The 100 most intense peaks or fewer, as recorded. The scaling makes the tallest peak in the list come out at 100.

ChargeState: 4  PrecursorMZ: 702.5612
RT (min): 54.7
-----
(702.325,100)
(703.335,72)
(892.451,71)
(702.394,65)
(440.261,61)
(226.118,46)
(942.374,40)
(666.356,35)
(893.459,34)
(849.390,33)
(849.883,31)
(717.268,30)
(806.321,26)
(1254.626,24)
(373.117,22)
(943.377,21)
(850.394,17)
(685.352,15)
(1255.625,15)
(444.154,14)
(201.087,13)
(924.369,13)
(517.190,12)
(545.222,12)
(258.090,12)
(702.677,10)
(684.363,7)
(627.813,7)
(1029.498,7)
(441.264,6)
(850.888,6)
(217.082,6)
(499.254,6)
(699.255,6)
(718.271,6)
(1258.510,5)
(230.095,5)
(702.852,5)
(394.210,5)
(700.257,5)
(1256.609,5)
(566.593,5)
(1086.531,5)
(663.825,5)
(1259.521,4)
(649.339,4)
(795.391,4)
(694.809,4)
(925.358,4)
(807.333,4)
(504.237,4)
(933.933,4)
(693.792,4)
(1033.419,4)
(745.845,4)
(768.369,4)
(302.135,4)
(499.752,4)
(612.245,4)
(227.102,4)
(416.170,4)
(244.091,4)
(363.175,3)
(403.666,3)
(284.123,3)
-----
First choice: AETDQGDPQPAPC(+57.02)DAPAGHPEPEPPAR
ID confidence: 99%
Formula: C117H175N35O44S
Calculated monoisotopic mass: 2806.2253 Da
Precursor mass error: -3.4 ppm
Observed mass: 2806.216 Da
Stretches of unproven order: A1-E2, D4-Q5, G6-D7, P8-Q9, P10-A11, P12-A15, P16-A17, P22-E23, P24-R27
Matched peaks: 201.087 b2, 217.082 int. TD, 226.118 int. PQ, 227.102 int. PE, 230.095 int. PC(+57.02)-CO, 244.091 int. DQ, 258.090 int. PC(+57.02), 284.123 b3-H2O, 302.135 b3, 363.175 int. PAGH, 373.117 int. PC(+57.02)D, 394.210 int. PQPA, 440.261 y4, 441.264 y4 isotope, 444.154 int. APC(+57.02)D, 545.222 b5, 566.593 y16+++, 612.245 int. PAPC(+57.02)DA, 627.813 y12++, 666.356 y6, 699.255 b7-H2O, 700.257 b7-H2O isotope, 717.268 b7, 718.271 b7 isotope, 795.391 y7, 849.390 y16++, 892.451 y8, 893.459 y8 isotope, 924.369 b9-H2O, 925.358 b9-NH3, 942.374 b9, 943.377 b9 isotope, 1029.498 y9, 1086.531 y10, 1254.626 y12, 1255.625 y12 isotope

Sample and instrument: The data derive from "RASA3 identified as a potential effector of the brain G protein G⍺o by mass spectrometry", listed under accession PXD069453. The specimen is from Mus musculus. The sample: material: whole brain lysate immunoprecipitate; treatment: anti-Gαo IP, GDP; dose: 100 µM nucleotide; extract: gel plug in-gel tryptic digest. Cleaved with trypsin. Acquisition was done on Q Exactive Plus.